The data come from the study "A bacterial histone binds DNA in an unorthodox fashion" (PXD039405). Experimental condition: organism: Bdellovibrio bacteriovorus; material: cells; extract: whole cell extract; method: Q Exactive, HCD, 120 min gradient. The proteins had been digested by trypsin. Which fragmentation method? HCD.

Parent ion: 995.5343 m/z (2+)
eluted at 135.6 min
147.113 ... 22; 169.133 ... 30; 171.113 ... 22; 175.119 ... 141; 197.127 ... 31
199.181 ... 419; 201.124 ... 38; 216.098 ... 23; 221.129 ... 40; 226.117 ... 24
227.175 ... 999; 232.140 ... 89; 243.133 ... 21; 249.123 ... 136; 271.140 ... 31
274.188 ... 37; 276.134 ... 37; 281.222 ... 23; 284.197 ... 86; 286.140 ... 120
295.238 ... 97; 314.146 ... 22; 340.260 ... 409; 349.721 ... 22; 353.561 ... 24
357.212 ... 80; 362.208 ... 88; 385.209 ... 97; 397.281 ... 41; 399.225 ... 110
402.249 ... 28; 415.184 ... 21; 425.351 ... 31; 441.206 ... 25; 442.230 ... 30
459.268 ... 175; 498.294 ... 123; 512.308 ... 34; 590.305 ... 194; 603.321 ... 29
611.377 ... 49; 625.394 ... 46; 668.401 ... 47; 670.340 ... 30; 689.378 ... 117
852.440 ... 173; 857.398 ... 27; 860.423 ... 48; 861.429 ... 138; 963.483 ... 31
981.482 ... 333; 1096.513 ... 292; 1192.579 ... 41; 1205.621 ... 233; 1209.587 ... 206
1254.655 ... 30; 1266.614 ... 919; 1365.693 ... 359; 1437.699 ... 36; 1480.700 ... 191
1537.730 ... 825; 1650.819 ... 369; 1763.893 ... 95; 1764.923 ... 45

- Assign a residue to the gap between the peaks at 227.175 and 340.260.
  Measured gap 113.085 versus residue mass 113.084: a match to leucine or isoleucine (L/I).

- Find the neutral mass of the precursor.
  Using (m/z − 1.00728) × 2, the mass is 1989.054 Da.

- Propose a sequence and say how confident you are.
  ILIIGDVGLDEYVMGQVR 0.99

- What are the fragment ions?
  int IG (171.113), y1 (175.119), a2 (199.181), b2 (227.175), y2 (274.188), int IIG (284.197), int IGD (286.140), b3 (340.260), int IGDV (385.209), int LIIG (397.281), int IIGD (399.225), y3 (402.249), int GLDE (415.184), y4 (459.268), y5 (590.305), b6 (625.394), y6 (689.378), y7 (852.440), y8-H2O (963.483), y8 (981.482), y9 (1096.513), y10-NH3 (1192.579), y10 (1209.587), y11 (1266.614), y12 (1365.693), y13 (1480.700), y14 (1537.730), y15 (1650.819), y16 (1763.893)